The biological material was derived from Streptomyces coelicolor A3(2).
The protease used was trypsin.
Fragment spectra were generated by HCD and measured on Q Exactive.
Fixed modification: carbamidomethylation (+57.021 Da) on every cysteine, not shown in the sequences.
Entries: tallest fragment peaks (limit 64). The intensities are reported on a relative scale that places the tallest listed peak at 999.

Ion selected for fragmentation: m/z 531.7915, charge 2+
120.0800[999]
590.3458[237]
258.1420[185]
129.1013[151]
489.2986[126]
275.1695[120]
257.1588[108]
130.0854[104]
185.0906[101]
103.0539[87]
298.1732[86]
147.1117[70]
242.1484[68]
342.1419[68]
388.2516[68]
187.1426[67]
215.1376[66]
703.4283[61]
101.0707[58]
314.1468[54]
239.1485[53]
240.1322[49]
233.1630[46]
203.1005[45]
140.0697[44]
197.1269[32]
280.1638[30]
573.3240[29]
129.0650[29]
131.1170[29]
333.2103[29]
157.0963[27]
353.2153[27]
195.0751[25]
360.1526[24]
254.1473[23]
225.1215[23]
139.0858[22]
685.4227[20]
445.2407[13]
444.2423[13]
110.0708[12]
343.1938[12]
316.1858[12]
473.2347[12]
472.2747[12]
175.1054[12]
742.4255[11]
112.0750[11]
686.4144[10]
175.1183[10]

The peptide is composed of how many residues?
Residues: 9.

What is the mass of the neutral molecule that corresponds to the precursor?
1061.568 Da, obtained as 2 × (m/z − 1.00728).

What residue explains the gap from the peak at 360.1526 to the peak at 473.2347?
The residue mass of leucine or isoleucine (L/I) is 113.0841, which matches the gap of 113.0821.

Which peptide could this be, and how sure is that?
[Gln->pyro-Glu]-QTFLTTLQK
Certainty: high, 99%
Alternative assignments: none close

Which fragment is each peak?
101.0707 -> imm. Q, 120.0800 -> imm. F, 129.1013 -> y1-18, 130.0854 -> y1-17, 147.1117 -> y1, 175.1054 -> internal TT-28, 185.0906 -> a2, 187.1426 -> internal LT-28, 195.0751 -> b2-18, 197.1269 -> internal LT-18, 203.1005 -> internal TT, 215.1376 -> internal LT, 242.1484 -> internal LQ, 257.1588 -> y2-18, 258.1420 -> y2-17, 275.1695 -> y2, 298.1732 -> internal LTT-18, 316.1858 -> internal LTT, 342.1419 -> b3-18, 343.1938 -> internal TLQ, 360.1526 -> b3, 388.2516 -> y3, 444.2423 -> internal TTLQ, 445.2407 -> a4, 472.2747 -> y4-17, 473.2347 -> b4, 489.2986 -> y4, 573.3240 -> y5-17, 590.3458 -> y5, 685.4227 -> y6-18, 703.4283 -> y6

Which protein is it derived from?
Small ribosomal subunit protein bS1 (rpsA, Q9S2K5), residues 203 to 211.